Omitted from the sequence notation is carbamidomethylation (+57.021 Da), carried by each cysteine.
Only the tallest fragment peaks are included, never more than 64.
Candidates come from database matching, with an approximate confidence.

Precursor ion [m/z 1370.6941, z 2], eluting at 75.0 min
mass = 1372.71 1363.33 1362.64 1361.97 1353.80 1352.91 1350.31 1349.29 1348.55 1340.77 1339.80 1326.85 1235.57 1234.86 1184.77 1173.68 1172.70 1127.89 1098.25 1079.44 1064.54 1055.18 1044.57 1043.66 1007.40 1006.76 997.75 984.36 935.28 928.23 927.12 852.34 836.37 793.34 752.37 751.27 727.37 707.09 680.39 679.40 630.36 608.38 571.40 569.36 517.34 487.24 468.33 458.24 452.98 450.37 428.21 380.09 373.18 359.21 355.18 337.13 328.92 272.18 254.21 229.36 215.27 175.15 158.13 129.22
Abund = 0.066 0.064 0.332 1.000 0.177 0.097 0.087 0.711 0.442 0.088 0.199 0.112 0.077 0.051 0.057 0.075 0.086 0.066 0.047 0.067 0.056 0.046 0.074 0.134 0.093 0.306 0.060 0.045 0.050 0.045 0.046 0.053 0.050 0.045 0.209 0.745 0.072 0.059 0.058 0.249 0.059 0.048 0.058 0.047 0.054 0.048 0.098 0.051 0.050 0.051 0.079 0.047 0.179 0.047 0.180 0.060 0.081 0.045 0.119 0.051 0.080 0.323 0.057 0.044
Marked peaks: 158.13 y(1)-NH3; 175.15 y(1); 254.21 b(3)-H2O; 272.18 b(3); 355.18 b(4)-H2O; 359.21 y(3); 373.18 b(4); 458.24 a(5); 468.33 b(5)-H2O; 517.34 y(5); 630.36 y(6); 727.37 y(7)-NH3; 751.27 b(7); 752.37 b(7) iso1; 852.34 b(8); 1043.66 y(10); 1044.57 y(10) iso1; 1079.44 b(11); 1172.70 y(11); 1173.68 y(11) iso1; 1184.77 y(22)++; 1361.97 parent-H2O++; 1362.64 parent-NH3++
Leading candidate: GTITIQDTGIGMTQEELVSNLGTIAR plus a sodium ion in place of a proton (+21.982 Da), site not determined
Probability correct: 0.40
Competing matches: another sequence or form (0.60)
Neutral mass: 2739.374 Da

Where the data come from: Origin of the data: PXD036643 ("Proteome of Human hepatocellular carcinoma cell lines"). The sample comes from Homo sapiens. Sample conditions: run type: fraction series; strain: HCCLM3; material: cultured cells; health: hepatocellular carcinoma; medium: DMEM with 10% fetal bovine serum; extract: whole-cell lysate tryptic peptides, high-pH reversed-phase fractionated; fraction: 6. Proteolytic enzyme: trypsin. Instrument = Q Exactive HF; fragmentation = HCD. Expect fragment mass errors of up to 0.5 m/z.